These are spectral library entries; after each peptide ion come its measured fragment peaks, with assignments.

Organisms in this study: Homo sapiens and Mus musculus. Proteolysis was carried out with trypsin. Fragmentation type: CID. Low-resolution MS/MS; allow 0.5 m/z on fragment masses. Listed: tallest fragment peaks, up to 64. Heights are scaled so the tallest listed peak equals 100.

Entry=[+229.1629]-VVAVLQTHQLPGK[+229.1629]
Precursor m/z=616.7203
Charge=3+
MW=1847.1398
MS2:
230.1 (8.7)
299.7 (5.0)
324.3 (4.4)
325.2 (4.1)
372.3 (7.4)
376.3 (5.6) [y1]
400.1 (5.6)
433.4 (4.3) [y2]
454.6 (4.3)
463.8 (5.3)
505.6 (5.1) [y7(2+)]
507.2 (29.5)
508.3 (97.5)
525.9 (10.1)
530.5 (100.0) [y3]
531.1 (5.1)
538.9 (13.0)
539.7 (11.6)
548.2 (6.7)
559.4 (8.7)
562.6 (6.7)
568.1 (5.9)
577.3 (4.2)
580.3 (6.0) [b4-18]
588.3 (4.9)
589.1 (7.2)
590.3 (5.7)
596.8 (9.4)
598.6 (19.7) [b4]
599.7 (6.3) [b4 13C]
602.8 (5.8)
603.4 (85.9) [b9(2+)]
604.8 (18.0)
605.6 (20.6)
607.6 (15.8)
610.9 (18.9) [prec-18(3+)]
631.7 (5.7)
633.2 (23.7)
637.3 (6.3)
643.4 (24.9) [y4]
645.3 (6.0)
646.1 (12.3)
659.8 (65.5) [b10(2+)]
732.2 (6.6)
745.9 (4.4)
754.3 (8.8)
766.4 (5.5)
771.3 (9.7) [y5]
809.3 (4.5)
809.9 (6.0)
822.7 (4.3)
833.5 (31.2)
834.3 (9.5)
835.1 (9.7)
839.6 (11.3) [b6]
845.4 (5.9)
846.1 (6.8)
847.0 (11.2)
860.4 (8.5)
861.4 (5.3)
888.5 (4.2)
940.6 (9.2) [b7]
1074.5 (5.6)
1077.4 (4.2)
Reliability: 0.99

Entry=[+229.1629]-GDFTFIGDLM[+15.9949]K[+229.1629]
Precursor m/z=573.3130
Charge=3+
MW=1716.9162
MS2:
230.1 (5.7)
262.1 (12.2) [y2(2+)]
286.4 (3.9)
318.7 (10.3) [y3(2+)]
319.5 (5.0)
373.1 (4.6)
376.3 (77.3) [y1]
377.3 (4.7) [y1 13C]
384.8 (4.0)
390.3 (5.8) [b5-18(2+)]
395.9 (14.4) [y5-18(2+)]
399.3 (3.8) [b5(2+)]
405.0 (31.5) [y5(2+)]
433.1 (4.0)
441.0 (6.4)
452.6 (6.2)
456.0 (48.0) [b6(2+)]
461.1 (3.9)
461.8 (5.5)
476.4 (12.5)
484.5 (11.6) [b7(2+)]
485.5 (5.0)
512.0 (4.0)
513.5 (8.9)
516.6 (14.0)
523.3 (100.0) [y2]
524.3 (21.1) [y2 13C]
533.1 (4.0)
541.6 (10.4)
542.6 (5.3)
546.0 (6.9)
549.6 (4.5)
551.2 (3.8)
551.9 (12.2)
552.7 (9.6)
555.8 (6.8)
561.2 (9.2)
564.5 (11.5)
565.2 (21.5)
567.4 (12.2) [prec-18(3+)]
584.3 (5.3)
589.9 (5.5)
598.2 (29.1) [b9(2+)]
598.9 (20.1)
618.4 (6.8) [y3-18]
639.4 (4.2)
649.4 (4.6)
650.5 (6.0)
662.9 (6.8) [b10-18(2+)]
664.4 (4.1)
672.1 (55.3) [b10(2+)]
697.3 (6.3)
701.7 (5.2)
751.5 (21.1) [y4]
790.1 (5.5)
797.4 (27.1) [b5]
798.3 (15.8) [b5 13C]
808.2 (15.7)
809.4 (8.2)
910.5 (14.6) [b6]
911.6 (10.5) [b6 13C]
967.5 (6.5) [b7]
1082.4 (23.6) [b8]
1083.5 (17.0) [b8 13C]
Reliability: 0.99

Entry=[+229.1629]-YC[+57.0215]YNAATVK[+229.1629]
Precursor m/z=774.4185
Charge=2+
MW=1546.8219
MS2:
230.2 (25.9)
365.2 (27.4) [a1]
376.2 (88.9) [y1]
393.4 (43.5) [b1]
475.4 (31.3) [y2]
514.4 (17.2)
553.4 (38.2) [b2]
558.5 (11.4) [y3-18]
576.4 (69.3) [y3]
637.3 (21.4)
641.3 (28.0)
647.5 (56.7) [y4]
650.1 (27.5)
650.9 (71.5)
661.2 (22.6)
674.5 (34.0)
675.3 (19.2)
687.1 (25.2)
688.4 (14.1) [a3]
695.9 (58.3)
696.6 (23.0)
703.3 (17.3)
709.6 (14.2)
716.2 (36.5) [b3]
718.3 (62.1) [y5]
728.9 (38.5)
734.4 (12.8)
743.0 (11.7)
752.0 (23.2)
752.6 (15.0)
756.7 (23.3)
765.6 (100.0) [prec-18(2+)]
766.5 (28.7)
802.2 (16.0)
830.5 (71.9) [b4]
832.6 (72.5) [y6]
841.3 (11.3)
873.4 (28.3) [a5]
874.4 (55.6)
884.4 (12.3) [b5-17]
901.2 (37.1) [b5]
972.4 (85.5) [b6]
995.7 (63.0) [y7]
1029.5 (19.5)
1073.3 (32.5)
1074.0 (13.6)
1131.7 (33.5)
1132.9 (15.0)
1154.7 (50.0)
1155.4 (94.1) [y8]
1156.3 (15.1) [y8 13C]
1172.7 (50.1) [b8]
1187.9 (14.9)
1190.5 (15.0)
1282.9 (13.0)
1318.8 (40.7)
1372.9 (29.9)
1375.8 (16.0)
1389.7 (72.5)
1390.8 (79.7)
1391.7 (35.5)
1392.6 (50.4)
1393.6 (48.6)
1395.4 (11.1)
Reliability: 0.99

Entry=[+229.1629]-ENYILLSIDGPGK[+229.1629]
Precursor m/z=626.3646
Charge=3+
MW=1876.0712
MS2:
253.1 (2.3)
265.7 (5.5) [y3(2+)]
294.3 (4.4) [y4(2+)]
316.1 (5.1)
327.0 (1.9)
373.2 (2.8)
376.2 (5.9) [y1]
399.2 (4.6) [y6-18(2+)]
410.2 (1.9)
429.2 (2.6)
432.0 (11.7) [b5(2+)]
433.3 (4.1) [y2]
442.8 (4.3) [y7-18(2+)]
452.1 (4.1)
477.4 (3.0)
486.4 (2.1)
488.3 (13.3) [b6(2+)]
489.0 (8.4)
499.3 (1.9)
522.8 (20.9) [b7-18(2+)]
523.4 (8.7)
530.3 (47.4) [y3]
531.6 (28.5) [b7(2+)]
534.2 (2.5)
542.2 (2.0)
547.3 (2.0)
558.8 (2.6)
578.7 (2.7)
579.6 (100.0) [b8-18(2+)]
583.1 (1.9)
586.2 (1.8)
587.3 (28.4) [y4]
588.5 (26.2)
599.4 (2.4)
614.6 (17.6)
620.5 (16.2) [prec-18(3+)]
646.0 (2.2) [b9(2+)]
666.0 (4.5)
674.6 (36.5) [b10(2+)]
681.7 (2.1)
684.4 (11.0) [y5-18]
685.7 (4.0)
702.4 (38.1) [y5]
703.4 (7.9) [y5 13C]
749.4 (4.9) [b4]
750.4 (3.2)
760.3 (1.8)
777.7 (5.0)
794.4 (2.3)
812.8 (2.3)
813.8 (3.3)
815.5 (1.9) [y6]
839.0 (2.0)
862.5 (9.5) [b5]
863.5 (4.6) [b5 13C]
907.5 (1.8)
975.6 (14.3) [b6]
976.6 (10.1) [b6 13C]
1044.5 (5.5) [b7-18]
1045.6 (5.3)
1062.6 (3.6) [b7]
1063.6 (2.6) [b7 13C]
1291.6 (2.0)
1348.7 (2.6)
Reliability: 0.99

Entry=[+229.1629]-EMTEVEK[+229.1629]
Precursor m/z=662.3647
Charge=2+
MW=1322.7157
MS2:
230.2 (34.0)
248.2 (3.5)
331.0 (23.6)
359.3 (58.9) [b1]
375.6 (7.6)
376.4 (97.8) [y1]
377.4 (6.7) [y1 13C]
462.5 (14.0)
487.3 (10.2) [y2-18]
490.3 (50.3) [b2]
505.3 (48.0) [y2]
522.0 (4.4)
547.1 (4.9)
563.2 (6.8) [a3]
583.9 (3.9)
585.2 (7.7)
591.2 (20.8) [b3]
601.8 (9.6)
603.6 (5.0)
604.4 (75.8) [y3]
605.1 (3.4)
614.2 (3.3)
627.1 (8.1)
631.2 (9.3)
639.6 (4.8)
640.4 (46.7)
647.4 (4.0)
653.3 (67.8) [prec-18(2+)]
654.0 (12.6)
673.9 (7.3)
676.4 (4.0)
692.4 (14.7) [a4]
702.2 (9.7)
715.2 (4.0)
716.3 (3.9)
719.8 (3.3)
720.4 (62.2) [b4]
721.5 (3.5) [b4 13C]
733.4 (24.8) [y4]
735.0 (8.0)
791.4 (3.2) [a5]
819.4 (47.3) [b5]
834.5 (75.0) [y5]
869.0 (6.7)
904.4 (5.1)
920.6 (7.5)
948.4 (80.5) [b6]
949.3 (6.9) [b6 13C]
964.3 (4.6)
965.4 (68.0) [y6]
966.3 (30.8) [y6 13C]
966.9 (3.2)
1076.3 (3.5)
1094.6 (45.0)
1148.6 (8.7)
1149.4 (6.2)
1150.3 (4.2)
1151.5 (7.2)
1165.6 (35.1)
1166.5 (50.6)
1167.6 (68.5)
1168.7 (100.0)
1169.6 (38.0)
1170.3 (6.0)
Reliability: 0.99

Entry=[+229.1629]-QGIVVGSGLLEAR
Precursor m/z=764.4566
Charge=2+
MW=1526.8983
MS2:
246.2 (18.0) [y2]
330.2 (9.2) [a1]
358.3 (27.5) [b1]
415.2 (31.3) [b2]
455.2 (16.6)
463.2 (21.7)
500.2 (26.2) [a3]
522.5 (8.1)
528.3 (52.5) [b3]
534.2 (6.9)
605.2 (8.3)
619.2 (21.4)
627.4 (37.8) [b4]
628.4 (10.0) [b4 13C]
662.3 (8.2)
689.6 (11.7)
692.4 (6.8)
709.1 (6.9)
713.0 (8.5)
722.4 (8.5)
726.3 (32.9) [b5]
727.4 (8.4) [b5 13C]
730.7 (11.3)
731.4 (7.2)
732.3 (12.5)
738.2 (9.0)
742.1 (6.9)
746.6 (13.7)
748.7 (16.0)
749.3 (17.9)
750.2 (27.6)
752.6 (26.7)
755.3 (100.0) [prec-18(2+)]
756.2 (29.6)
792.1 (8.6)
802.4 (34.9) [y8]
803.5 (7.4) [y8 13C]
814.0 (16.6)
820.0 (7.3)
844.4 (11.6)
870.5 (11.2) [b7]
896.4 (11.5)
901.4 (33.7) [y9]
906.5 (7.1)
909.5 (11.2) [b8-18]
923.2 (7.5)
927.5 (9.6) [b8]
1000.5 (57.4) [y10]
1012.6 (11.8)
1030.9 (10.1)
1040.6 (9.0) [b9]
1047.5 (9.0)
1113.8 (12.5) [y11]
1153.8 (29.7) [b10]
1170.7 (41.4) [y12]
1172.0 (13.2)
1282.6 (29.0) [b11]
1283.4 (16.8)
1353.9 (17.7) [b12]
1369.9 (13.5)
1370.8 (21.4)
1371.6 (11.5)
1372.9 (17.0)
1374.0 (15.2)
Reliability: 0.99